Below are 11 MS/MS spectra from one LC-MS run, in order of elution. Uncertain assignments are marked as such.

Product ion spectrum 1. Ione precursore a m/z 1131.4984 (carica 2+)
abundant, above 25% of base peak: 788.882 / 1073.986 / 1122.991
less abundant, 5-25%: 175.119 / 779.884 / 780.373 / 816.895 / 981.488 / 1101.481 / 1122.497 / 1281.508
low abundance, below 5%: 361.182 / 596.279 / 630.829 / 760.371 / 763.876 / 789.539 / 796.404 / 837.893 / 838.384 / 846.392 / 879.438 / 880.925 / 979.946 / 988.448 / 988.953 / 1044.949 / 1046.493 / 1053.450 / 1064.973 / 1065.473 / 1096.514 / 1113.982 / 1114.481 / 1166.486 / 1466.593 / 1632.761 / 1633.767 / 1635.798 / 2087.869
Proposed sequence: DGNP[+15.9949]GNDGPP[+15.9949]GRDGQP[+15.9949]GHKGER, 35%; else none of these, 65%
Assignments: y1 at 175.119 | y3 at 361.182 | int(PP[+15.9949]GRDG) at 596.279 | y14^2+ at 760.371 | y15-18^2+ at 779.884 | y15-17^2+ at 780.373 | y15^2+ at 788.882 | y7 at 796.404 | y16-17^2+ at 837.893 | y16^2+ at 846.392 | y19-17^2+ at 979.946 | y9 at 981.488 | y19^2+ at 988.448 | y19^2+ M+1 at 988.953 | y21-18^2+ at 1064.973 | y21-17^2+ at 1065.473 | y21^2+ at 1073.986 | y10 at 1096.514 | parent-18^2+ at 1122.497 | parent-17^2+ at 1122.991 | b12 at 1166.486 | b13 at 1281.508 | b15 at 1466.593 | b21 at 2087.869

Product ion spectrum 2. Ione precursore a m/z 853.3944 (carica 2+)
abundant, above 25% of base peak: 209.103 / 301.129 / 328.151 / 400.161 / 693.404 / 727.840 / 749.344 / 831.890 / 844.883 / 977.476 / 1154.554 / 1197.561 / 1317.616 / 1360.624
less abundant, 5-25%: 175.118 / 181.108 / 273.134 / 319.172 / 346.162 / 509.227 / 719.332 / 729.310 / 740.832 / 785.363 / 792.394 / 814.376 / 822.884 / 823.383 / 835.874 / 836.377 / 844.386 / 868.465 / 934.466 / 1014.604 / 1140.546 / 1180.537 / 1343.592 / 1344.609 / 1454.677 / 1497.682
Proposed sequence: HAHYGYGQSTQR[+0.9840]GSR, 90%
Precursor error: +1.5 ppm
Backbone bonds with an ion: 8 of 14
Protein: Filaggrin-2 (FLG2, Q5D862)
Location: 2232-2246
Taxon: Homo sapiens
Assignments: y1 at 175.118 | a2 at 181.108 | b2 at 209.103 | int(HY-28) at 273.134 | int(HY) at 301.129 | y3 at 319.172 | b3-18 at 328.151 | b3 at 346.162 | b4 at 509.227 | b6 at 729.310 | y13-17^2+ at 740.832 | y13^2+ at 749.344 | y7 at 792.394 | parent-18^2+ at 844.386 | parent-17^2+ at 844.883 | y9 at 977.476 | y10 at 1140.546 | y11-17 at 1180.537 | y11 at 1197.561 | y12-17 at 1343.592 | y12 at 1360.624 | y13 at 1497.682

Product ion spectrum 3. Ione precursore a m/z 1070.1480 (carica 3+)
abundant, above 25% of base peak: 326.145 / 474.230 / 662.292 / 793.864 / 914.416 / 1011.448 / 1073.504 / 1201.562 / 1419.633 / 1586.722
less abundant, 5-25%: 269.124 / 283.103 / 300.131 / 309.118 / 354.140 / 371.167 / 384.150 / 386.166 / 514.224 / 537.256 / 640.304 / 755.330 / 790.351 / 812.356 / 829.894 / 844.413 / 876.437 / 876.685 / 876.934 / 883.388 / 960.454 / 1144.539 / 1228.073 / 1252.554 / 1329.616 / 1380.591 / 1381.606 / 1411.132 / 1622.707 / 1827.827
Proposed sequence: GANGAPGNDGAKGDAGAP[+15.9949]GAP[+15.9949]GSQGAP[+15.9949]GLQGMP[+15.9949]GER, 40%; else none of these, 60%
Assignments: int(PGN) at 269.124 | b4-17 at 283.103 | b4 at 300.131 | b5-17 at 354.140 | b5 at 371.167 | int(PGND) at 384.150 | int(P[+15.9949]GSQ) at 386.166 | y4 at 474.230 | int(P[+15.9949]GSQGA) at 514.224 | y10^2+ at 537.256 | y6 at 662.292 | y7 at 790.351 | y16^2+ at 793.864 | y19^2+ at 914.416 | y9 at 960.454 | y10 at 1073.504 | y11 at 1144.539 | y12 at 1201.562 | y27^2+ at 1228.073 | y13 at 1329.616 | b17 at 1381.606 | y31-17^2+ at 1411.132 | y31^2+ at 1419.633 | y16 at 1586.722 | b20 at 1622.707 | y19 at 1827.827

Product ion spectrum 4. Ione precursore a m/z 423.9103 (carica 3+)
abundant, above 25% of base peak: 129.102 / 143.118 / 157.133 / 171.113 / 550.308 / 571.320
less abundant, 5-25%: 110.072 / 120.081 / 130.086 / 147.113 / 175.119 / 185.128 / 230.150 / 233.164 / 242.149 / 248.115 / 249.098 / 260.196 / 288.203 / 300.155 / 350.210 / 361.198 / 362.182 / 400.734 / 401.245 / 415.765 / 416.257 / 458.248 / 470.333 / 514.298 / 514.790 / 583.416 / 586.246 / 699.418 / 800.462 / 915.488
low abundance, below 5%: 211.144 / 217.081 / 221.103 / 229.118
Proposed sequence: AVALDTKGPEIR, 99%
Precursor error: +0.2 ppm
Backbone bonds with an ion: 9 of 11
Protein: Pyruvate kinase PKM (PKM, P14618)
Location: 109-120
Taxon: Homo sapiens
Assignments: a2 at 143.118 | int(AL-28) at 157.133 | b2 at 171.113 | y1 at 175.119 | int(AL) at 185.128 | int(DT) at 217.081 | int(LD) at 229.118 | int(TK) at 230.150 | b3 at 242.149 | y2 at 288.203 | int(ALD) at 300.155 | y7^2+ at 400.734 | y8^2+ at 458.248 | y4 at 514.298 | y9^2+ at 514.790 | y10^2+ at 550.308 | y5 at 571.320 | y6 at 699.418 | y7 at 800.462 | y8 at 915.488

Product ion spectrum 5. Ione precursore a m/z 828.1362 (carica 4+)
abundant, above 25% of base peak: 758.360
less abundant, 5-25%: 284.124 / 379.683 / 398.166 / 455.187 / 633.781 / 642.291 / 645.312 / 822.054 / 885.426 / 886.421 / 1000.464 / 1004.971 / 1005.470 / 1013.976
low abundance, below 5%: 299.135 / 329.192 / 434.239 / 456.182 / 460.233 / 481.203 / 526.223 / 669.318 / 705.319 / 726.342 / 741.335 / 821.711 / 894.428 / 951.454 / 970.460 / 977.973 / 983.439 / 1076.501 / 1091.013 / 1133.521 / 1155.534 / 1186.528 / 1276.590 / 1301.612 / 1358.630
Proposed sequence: GFSGLDGAKGDAGPAGPKGEP[+15.9949]GSPGENGAP[+15.9949]GQMGPR, 40%; else none of these, 60%
Assignments: int(PGE) at 284.124 | int(P[+15.9949]GQ) at 299.135 | y3 at 329.192 | y7^2+ at 379.683 | int(PGEN) at 398.166 | int(PGENG) at 455.187 | y4 at 460.233 | int(PGENGA) at 526.223 | y13-17^2+ at 633.781 | y13^2+ at 642.291 | y6 at 645.312 | b8 at 705.319 | y23^3+ at 726.342 | y7-17 at 741.335 | y7 at 758.360 | b20^2+ at 885.426 | y9 at 886.421 | b22^2+ at 970.460 | y10-17 at 983.439 | y10 at 1000.464 | b11 at 1005.470 | b23^2+ at 1013.976 | b12 at 1076.501 | b25^2+ at 1091.013 | b13 at 1133.521 | b26^2+ at 1155.534 | y12 at 1186.528 | b29^2+ at 1276.590 | b15 at 1301.612 | b16 at 1358.630

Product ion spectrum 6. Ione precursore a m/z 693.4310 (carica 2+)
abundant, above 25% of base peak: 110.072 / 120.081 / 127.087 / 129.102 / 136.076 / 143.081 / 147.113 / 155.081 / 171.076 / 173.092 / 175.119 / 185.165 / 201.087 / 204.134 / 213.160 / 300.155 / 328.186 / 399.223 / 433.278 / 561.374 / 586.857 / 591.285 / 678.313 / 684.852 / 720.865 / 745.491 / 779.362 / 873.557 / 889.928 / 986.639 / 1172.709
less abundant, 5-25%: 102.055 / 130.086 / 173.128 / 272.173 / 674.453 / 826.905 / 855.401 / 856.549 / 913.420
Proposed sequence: VLDALQAIKTKGK via the M+1 peak, 99%
Backbone bonds with an ion: 10 of 12
Protein: Carbonic anhydrase 1 (CA1, P00915)
Location: 161-173
Taxon: Homo sapiens
Assignments: y1-18 at 129.102 | y1-17 at 130.086 | y1 at 147.113 | a2 at 185.165 | y2 at 204.134 | b2 at 213.160 | int(LDA) at 300.155 | b3 at 328.186 | b4 at 399.223 | y4 at 433.278 | y5 at 561.374 | y11^2+ at 586.857 | y6 at 674.453 | y7 at 745.491 | y8 at 873.557 | y9 at 986.639 | y11 at 1172.709

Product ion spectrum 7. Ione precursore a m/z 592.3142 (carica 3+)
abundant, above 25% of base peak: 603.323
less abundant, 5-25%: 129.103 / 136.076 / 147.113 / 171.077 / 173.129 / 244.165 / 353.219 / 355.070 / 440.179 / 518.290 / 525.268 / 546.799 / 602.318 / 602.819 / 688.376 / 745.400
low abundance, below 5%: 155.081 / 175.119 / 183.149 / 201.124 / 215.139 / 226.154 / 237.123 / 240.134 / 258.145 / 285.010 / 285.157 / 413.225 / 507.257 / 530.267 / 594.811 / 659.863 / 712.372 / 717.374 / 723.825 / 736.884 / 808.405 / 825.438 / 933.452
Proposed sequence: DGLNGLP[+15.9949]GPIGP[+15.9949]P[+15.9949]GPRGR, 20%; else DGLNGLP[+15.9949]GPIGPP[+15.9949]GP[+15.9949]RGR, 20%; else none of these, 60%
The site of the modification is ambiguous.
Assignments (first sequence): int(GP) at 155.081 | int(P[+15.9949]G) at 171.077 | y1 at 175.119 | a3 at 258.145 | int(GLN) at 285.157 | y8^2+ at 413.225 | b5-17 at 440.179 | y10^2+ at 518.290 | y11^2+ at 546.799 | y12-17^2+ at 594.811 | y12^2+ at 603.323 | y13^2+ at 659.863 | y14^2+ at 688.376 | y15-17^2+ at 736.884 | y15^2+ at 745.400 | y8-17 at 808.405 | y8 at 825.438

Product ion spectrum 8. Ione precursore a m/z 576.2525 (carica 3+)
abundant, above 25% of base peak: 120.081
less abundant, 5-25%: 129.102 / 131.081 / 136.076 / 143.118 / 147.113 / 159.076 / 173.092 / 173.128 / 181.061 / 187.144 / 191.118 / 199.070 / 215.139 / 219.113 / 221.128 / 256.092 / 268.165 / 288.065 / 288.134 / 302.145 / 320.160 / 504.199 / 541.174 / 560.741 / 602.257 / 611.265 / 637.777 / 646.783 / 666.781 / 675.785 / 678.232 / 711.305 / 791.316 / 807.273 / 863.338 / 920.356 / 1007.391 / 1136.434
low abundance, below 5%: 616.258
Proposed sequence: GTFATLSELHC[+305.0682]DK, 80%; else GTFATLESLHC[+305.0682]DK, 5%; else none of these, 15%
The order of two neighbouring residues is in doubt.
Assignments (first sequence): immonium F at 120.081 | y1-18 at 129.102 | a2 at 131.081 | y1 at 147.113 | b2 at 159.076 | int(AT) at 173.092 | int(TL-28) at 187.144 | int(FA-28) at 191.118 | int(TL) at 215.139 | int(FA) at 219.113 | b3-18 at 288.134 | int(TFA) at 320.160 | y8-18^2+ at 616.258 | y9-18^2+ at 666.781 | y9^2+ at 675.785 | y10^2+ at 711.305 | y4 at 807.273 | y5 at 920.356 | y7 at 1136.434

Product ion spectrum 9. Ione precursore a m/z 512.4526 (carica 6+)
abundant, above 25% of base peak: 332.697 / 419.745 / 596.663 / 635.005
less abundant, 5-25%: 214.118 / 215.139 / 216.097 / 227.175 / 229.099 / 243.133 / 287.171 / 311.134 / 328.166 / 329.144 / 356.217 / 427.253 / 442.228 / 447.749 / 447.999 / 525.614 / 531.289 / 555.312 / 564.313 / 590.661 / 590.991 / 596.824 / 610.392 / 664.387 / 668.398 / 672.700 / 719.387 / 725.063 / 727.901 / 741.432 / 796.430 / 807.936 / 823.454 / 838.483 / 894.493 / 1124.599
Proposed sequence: LLEAQIATGGVIDPVHSHRVPVDVAYRR via the M+1 peak, 90%
Backbone bonds with an ion: 12 of 27
Assignments: int(GGV) at 214.118 | int(LE-28) at 215.139 | int(TGG) at 216.097 | b2 at 227.175 | int(LE) at 243.133 | int(EAQ-18) at 311.134 | int(EAQ) at 329.144 | y5^2+ at 332.697 | b3 at 356.217 | b4 at 427.253 | int(LEAQ) at 442.228 | y13^3+ at 531.289 | b5 at 555.312 | y14^3+ at 564.313 | y15^3+ at 596.663 | y16^3+ at 635.005 | y5 at 664.387 | b6 at 668.398 | y17^3+ at 672.700 | y12-17^2+ at 719.387 | y12^2+ at 727.901 | y13^2+ at 796.430 | b8-17 at 823.454 | y15^2+ at 894.493

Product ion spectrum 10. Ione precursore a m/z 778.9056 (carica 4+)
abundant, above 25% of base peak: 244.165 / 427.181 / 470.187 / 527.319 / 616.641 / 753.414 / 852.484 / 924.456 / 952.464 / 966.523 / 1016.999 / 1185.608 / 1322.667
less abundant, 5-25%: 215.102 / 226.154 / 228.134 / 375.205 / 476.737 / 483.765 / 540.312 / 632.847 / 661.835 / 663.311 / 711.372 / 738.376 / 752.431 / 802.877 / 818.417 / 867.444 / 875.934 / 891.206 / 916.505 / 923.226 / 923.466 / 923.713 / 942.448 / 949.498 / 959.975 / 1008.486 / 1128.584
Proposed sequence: VDIKAPEVNLNAPDVDVHGPDWNLKMPK via the M+1 peak, 99%
Backbone bonds with an ion: 17 of 27
Protein: Neuroblast differentiation-associated protein AHNAK (AHNAK, Q09666)
Location: 3449-3476
Taxon: Homo sapiens
Assignments: b2 at 215.102 | y2-18 at 226.154 | int(NL) at 228.134 | y2 at 244.165 | y3 at 375.205 | int(PDVD) at 427.181 | b9^2+ at 483.765 | b5 at 527.319 | b10^2+ at 540.312 | y16^3+ at 616.641 | b12^2+ at 632.847 | y11^2+ at 661.835 | int(PDVDVH) at 663.311 | y12^2+ at 711.372 | b7 at 753.414 | y14^2+ at 818.417 | b8 at 852.484 | y15^2+ at 875.934 | y7 at 916.505 | y16^2+ at 924.456 | b9-17 at 949.498 | y17^2+ at 959.975 | b9 at 966.523 | y18-17^2+ at 1008.486 | y18^2+ at 1016.999 | y9 at 1128.584 | y10 at 1185.608 | y11 at 1322.667

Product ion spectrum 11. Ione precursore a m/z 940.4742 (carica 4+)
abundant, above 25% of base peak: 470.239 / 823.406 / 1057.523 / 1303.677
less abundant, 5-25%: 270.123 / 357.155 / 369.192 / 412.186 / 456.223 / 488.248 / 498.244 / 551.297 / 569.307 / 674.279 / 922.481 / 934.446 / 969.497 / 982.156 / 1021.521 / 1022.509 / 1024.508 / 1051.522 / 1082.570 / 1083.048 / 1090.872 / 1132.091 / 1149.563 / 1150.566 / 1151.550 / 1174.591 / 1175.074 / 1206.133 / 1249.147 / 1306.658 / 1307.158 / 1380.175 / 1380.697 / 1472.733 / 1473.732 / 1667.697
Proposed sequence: LSWTVPEGQFDSFVVQFKDKDGPQVVPVEGHER via the M+2 peak, 90%
Backbone bonds with an ion: 12 of 32
Protein: Tenascin-X (TNXB, P22105)
Location: 1692-1724
Taxon: Homo sapiens
Assignments: b3-18 at 369.192 | int(PEGQ) at 412.186 | b4-18 at 470.239 | b4 at 488.248 | y4 at 498.244 | b5-18 at 569.307 | int(PEGQFD) at 674.279 | y7 at 823.406 | y8 at 922.481 | y26^3+ at 982.156 | y18-17^2+ at 1024.508 | y28^3+ at 1057.523 | y19^2+ at 1082.570 | y20^2+ at 1132.091 | y22^2+ at 1249.147 | y12 at 1303.677 | y23^2+ at 1306.658 | y23^2+ M+1 at 1307.158 | y24^2+ at 1380.175 | y26^2+ at 1472.733

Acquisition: The sample was prepared from Homo sapiens. Conditions of this sample: material: healthy skin; clinical group: healthy volunteer. Protein cleavage by trypsin. Instrument: Q Exactive, HCD.